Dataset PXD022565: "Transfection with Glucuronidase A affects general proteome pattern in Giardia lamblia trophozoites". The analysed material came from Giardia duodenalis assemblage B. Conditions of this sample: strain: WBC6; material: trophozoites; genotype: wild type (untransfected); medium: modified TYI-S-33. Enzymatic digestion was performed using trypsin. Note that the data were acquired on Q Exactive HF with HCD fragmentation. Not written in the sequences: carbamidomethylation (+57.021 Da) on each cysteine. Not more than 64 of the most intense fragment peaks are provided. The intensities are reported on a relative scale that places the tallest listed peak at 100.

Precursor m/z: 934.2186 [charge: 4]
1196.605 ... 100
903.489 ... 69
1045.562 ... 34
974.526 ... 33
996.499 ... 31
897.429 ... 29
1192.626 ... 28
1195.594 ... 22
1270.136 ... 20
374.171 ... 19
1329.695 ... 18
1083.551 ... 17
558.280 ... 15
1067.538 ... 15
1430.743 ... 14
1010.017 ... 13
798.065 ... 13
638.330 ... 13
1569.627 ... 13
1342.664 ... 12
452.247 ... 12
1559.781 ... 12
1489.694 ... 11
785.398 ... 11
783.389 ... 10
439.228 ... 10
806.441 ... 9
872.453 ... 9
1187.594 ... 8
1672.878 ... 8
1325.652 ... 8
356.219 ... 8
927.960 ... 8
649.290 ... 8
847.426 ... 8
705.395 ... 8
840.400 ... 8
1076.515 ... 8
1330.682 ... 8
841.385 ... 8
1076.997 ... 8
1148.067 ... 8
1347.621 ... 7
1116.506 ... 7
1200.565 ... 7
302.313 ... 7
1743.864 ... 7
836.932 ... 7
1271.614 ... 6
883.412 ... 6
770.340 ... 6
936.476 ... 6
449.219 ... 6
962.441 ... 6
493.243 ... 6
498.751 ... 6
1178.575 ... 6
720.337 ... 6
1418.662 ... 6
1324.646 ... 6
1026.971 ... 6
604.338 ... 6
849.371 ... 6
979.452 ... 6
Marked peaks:
604.338  y5
705.395  y6 +T
806.441  y7 +T
903.489  y8 +P
452.247  y8^2
974.526  y9 +A
1045.562  y10 +A
1192.626  y11 +F
1329.695  y12 +H
1430.743  y13 +T
1559.781  y14 +E
1672.878  y15 +L
836.932  y15^2
872.453  y16^2 +A
936.476  y17^2 +Q
1010.017  y18^2 +F
1083.551  y19^2 +F
1148.067  y20^2 +E
1196.605  y21^2 +P
798.065  y21^3
1270.136  y22^2 +F
356.219  b3 +ILE
558.280  b5 +SD
783.389  b7 +PQ
840.400  b8 +G
897.429  b9 +G
996.499  b10 +V
1067.538  b11 +A
1195.594  b12 +Q
1342.664  b13 +F
1271.614  b23^2
927.960  y17-NH3^2
1187.594  y21-H2O^2
1178.575  b12-NH3
1324.646  b13-H2O
1325.652  b13-NH3
374.171  internal FPE
439.228  internal PQGGV
720.337  internal PEFFQA
Leading candidate: ILESDPQGGVAQFPEFFQALETHFAAPTTTSQLR
How sure: 99%
Share of listed intensity explained: 78%
Cleavages seen: 25 of 33
Observed mass: 3732.845 Da
Order not fixed by the main ion series: I1-E3, S4-D5, P6-Q7, T30-R34